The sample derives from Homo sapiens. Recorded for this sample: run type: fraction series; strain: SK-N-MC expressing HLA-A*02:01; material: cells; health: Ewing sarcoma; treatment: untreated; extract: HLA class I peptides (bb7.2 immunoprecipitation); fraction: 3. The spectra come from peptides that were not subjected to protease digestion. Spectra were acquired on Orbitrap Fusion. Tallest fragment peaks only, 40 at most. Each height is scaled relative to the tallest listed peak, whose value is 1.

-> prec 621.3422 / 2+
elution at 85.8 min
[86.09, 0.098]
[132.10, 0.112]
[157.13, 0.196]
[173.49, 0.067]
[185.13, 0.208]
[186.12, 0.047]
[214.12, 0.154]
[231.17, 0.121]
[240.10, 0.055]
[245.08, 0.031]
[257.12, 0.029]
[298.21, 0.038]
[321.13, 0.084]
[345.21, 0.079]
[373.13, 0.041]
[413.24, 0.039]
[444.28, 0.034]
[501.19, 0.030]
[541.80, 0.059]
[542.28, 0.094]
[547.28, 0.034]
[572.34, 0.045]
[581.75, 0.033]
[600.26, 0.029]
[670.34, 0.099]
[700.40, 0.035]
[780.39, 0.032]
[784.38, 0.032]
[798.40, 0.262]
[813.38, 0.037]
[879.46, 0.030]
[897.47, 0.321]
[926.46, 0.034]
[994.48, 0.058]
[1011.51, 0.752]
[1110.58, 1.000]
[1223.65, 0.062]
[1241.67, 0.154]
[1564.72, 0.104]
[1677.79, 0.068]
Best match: ALLDEQQVNVL, secure
Modified residues: none
Elemental formula: C54H92N14O19
Theoretical neutral mass: 1240.6663 Da
Backbone bonds with an ion: 9 of 10
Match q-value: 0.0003
Protein match: DNA-binding protein inhibitor ID-1 (ID1, P41134)
Residues: 55-65
Stretches of unproven order: A1-L2
Fragment assignments: y1 at 132.10 | a2 at 157.13 | b2 at 185.13 | int(VN-CO) at 186.12 | int(VN) at 214.12 | y2 at 231.17 | int(DE) at 245.08 | int(QQ) at 257.12 | b3 at 298.21 | y3 at 345.21 | int(DEQ) at 373.13 | b4 at 413.24 | y4 at 444.28 | int(DEQQ) at 501.19 | b5 at 542.28 | y5 at 572.34 | b6 at 670.34 | y6 at 700.40 | b7-H2O at 780.39 | b7 at 798.40 | b8-H2O at 879.46 | b8 at 897.47 | y8-H2O at 926.46 | b9-NH3 at 994.48 | b9 at 1011.51 | b10 at 1110.58 | p at 1241.67